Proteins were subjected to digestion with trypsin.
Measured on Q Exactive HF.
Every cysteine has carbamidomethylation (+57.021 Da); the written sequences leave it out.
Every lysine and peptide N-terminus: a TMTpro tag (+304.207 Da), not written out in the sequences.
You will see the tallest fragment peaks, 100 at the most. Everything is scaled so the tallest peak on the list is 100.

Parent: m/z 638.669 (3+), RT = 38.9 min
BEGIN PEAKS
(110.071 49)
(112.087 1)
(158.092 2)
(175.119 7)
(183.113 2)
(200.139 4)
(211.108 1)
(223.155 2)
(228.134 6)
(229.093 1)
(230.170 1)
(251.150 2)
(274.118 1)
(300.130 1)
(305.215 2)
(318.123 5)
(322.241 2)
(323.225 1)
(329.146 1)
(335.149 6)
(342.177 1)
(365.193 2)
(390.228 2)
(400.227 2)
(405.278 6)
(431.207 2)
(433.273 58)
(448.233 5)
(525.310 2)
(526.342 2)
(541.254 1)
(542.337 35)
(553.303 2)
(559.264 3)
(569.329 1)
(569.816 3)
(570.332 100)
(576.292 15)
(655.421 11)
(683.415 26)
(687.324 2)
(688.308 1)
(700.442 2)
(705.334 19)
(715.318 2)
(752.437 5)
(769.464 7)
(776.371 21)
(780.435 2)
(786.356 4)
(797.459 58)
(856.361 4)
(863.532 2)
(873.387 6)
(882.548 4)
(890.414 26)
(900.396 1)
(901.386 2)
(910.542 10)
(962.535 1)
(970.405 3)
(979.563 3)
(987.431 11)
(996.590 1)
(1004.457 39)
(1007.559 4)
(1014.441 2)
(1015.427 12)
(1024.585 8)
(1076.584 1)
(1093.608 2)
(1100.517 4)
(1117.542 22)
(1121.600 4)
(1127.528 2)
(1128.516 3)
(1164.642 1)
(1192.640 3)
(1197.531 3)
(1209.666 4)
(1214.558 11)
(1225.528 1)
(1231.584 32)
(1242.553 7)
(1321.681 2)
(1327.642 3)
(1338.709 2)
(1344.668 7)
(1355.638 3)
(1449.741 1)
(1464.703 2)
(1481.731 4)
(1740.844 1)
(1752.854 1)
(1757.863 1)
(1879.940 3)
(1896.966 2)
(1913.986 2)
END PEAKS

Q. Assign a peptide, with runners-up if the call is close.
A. {"QHLNLNNAEQLCR": "very high, 99%"}

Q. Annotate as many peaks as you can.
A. 110.071 is immonium H | 112.087 is immonium R-NH3 | 158.092 is y1-NH3 | 175.119 is y1 | 200.139 is int. LN-CO | 223.155 is int. HL-CO | 228.134 is int. LN | 229.093 is int. NN | 251.150 is int. HL | 300.130 is int. NNA | 305.215 is intact tag | 318.123 is y2-NH3 | 329.146 is int. AEQ | 335.149 is y2 | 342.177 is int. NLN | 365.193 is int. HLN | 390.228 is b4-H2O 2+ | 405.278 is a1 | 431.207 is y3-NH3 | 433.273 is b1 | 448.233 is y3 | 542.337 is a2 | 553.303 is b2-NH3 | 569.816 is b7 2+ | 570.332 is b2 | 576.292 is y4 | 655.421 is a3 | 683.415 is b3 | 687.324 is y5-H2O | 688.308 is y5-NH3 | 705.334 is y5 | 769.464 is a4 | 776.371 is y6 | 780.435 is b4-NH3 | 797.459 is b4 | 873.387 is y7-NH3 | 882.548 is a5 | 890.414 is y7 | 910.542 is b5 | 987.431 is y8-NH3 | 996.590 is a6 | 1004.457 is y8 | 1007.559 is b6-NH3 | 1024.585 is b6 | 1100.517 is y9-NH3 | 1117.542 is y9 | 1121.600 is b7-NH3 | 1192.640 is b8-NH3 | 1209.666 is b8 | 1214.558 is y10-NH3 | 1231.584 is y10 | 1321.681 is b9-NH3 | 1327.642 is y11-NH3 | 1338.709 is b9 | 1344.668 is y11 | 1449.741 is b10-NH3 | 1464.703 is y12-NH3 | 1481.731 is y12 | 1913.986 is p

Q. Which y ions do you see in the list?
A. y1, y2, y3, y4, y5, y6, y7, y8, y9, y10, y11 and y12.

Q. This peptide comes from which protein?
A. Phosphatidylserine lipase ABHD16A (Abhd16a, Q6MG55), residues 405 to 417 (not unique: other genes encoding it, 1).

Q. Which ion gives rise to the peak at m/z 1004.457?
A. What appears at m/z 1004.457 is y8, namely the last 8 residues (NNAEQLCR), charge 1+.